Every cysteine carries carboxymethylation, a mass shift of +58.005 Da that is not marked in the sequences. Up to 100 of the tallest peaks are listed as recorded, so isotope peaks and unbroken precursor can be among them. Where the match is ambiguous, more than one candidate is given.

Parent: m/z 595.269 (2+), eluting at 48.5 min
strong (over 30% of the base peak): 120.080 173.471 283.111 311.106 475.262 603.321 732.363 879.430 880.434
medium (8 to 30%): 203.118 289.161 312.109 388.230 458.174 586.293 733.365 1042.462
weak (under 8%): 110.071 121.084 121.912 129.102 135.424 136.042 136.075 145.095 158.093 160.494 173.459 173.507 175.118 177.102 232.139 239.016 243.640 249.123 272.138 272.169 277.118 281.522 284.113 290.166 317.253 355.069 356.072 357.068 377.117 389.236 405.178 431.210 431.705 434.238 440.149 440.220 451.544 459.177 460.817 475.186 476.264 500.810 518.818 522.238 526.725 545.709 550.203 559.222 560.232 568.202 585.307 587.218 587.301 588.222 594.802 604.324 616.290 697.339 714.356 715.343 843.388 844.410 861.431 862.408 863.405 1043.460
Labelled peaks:
- y1 +R, 175.118
- y2 +G, 232.139
- y3 +G, 289.161
- y4 +V, 388.230
- y5 +S, 475.262
- y6 +Q, 603.321
- y7 +E, 732.363
- y8 +F, 879.430
- y8 2+, 440.220
- y9 +M[Dioxidation], 1042.462
- b2 +FM[Dioxidation], 311.106
- b3 +F, 458.174
- b4 +E, 587.218
- y1-NH3, 158.093
- y3-NH3, 272.138
- y6-H2O, 585.307
- y6-NH3, 586.293
- y7-H2O, 714.356
- y7-NH3, 715.343
- y8-NH3, 862.408
- y8-H2O 2+, 431.210
- y8-NH3 2+, 431.705
- a2, 283.111
- a4, 559.222
- int FE-CO, 249.123
- int FE, 277.118
- int FEQ, 405.178
- int M[Dioxidation]FE, 440.149
- Imm-F, 120.080
- Imm-F M+1, 121.084
- a2 M+1, 284.113
- y3 M+1, 290.166
- b2 M+1, 312.109
- y4 M+1, 389.236
- b3 M+1, 459.177
- y5 M+1, 476.264
- y6-NH3 M+1, 587.301
- b4 M+1, 588.222
- y6 M+1, 604.324
- y7 M+1, 733.365
- y8-NH3 M+1, 863.405
- y8 M+1, 880.434
- y9 M+1, 1043.460
Putative peptide: FM[Dioxidation]FEQSVGGR
Estimated confidence: 90%
Explained intensity: 83%
Bonds covered: 9 of 9
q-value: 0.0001
Observed mass: 1188.523 Da

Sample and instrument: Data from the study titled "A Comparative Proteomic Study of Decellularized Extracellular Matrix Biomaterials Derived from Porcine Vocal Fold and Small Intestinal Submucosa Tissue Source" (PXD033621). This one is from Sus scrofa. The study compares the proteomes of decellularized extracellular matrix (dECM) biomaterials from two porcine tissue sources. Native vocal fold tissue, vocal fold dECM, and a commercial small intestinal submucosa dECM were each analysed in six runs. Sample details: material: small intestinal submucosa; treatment: decellularized (commercial). Proteolytic enzyme: trypsin. Spectra were acquired on Orbitrap Fusion.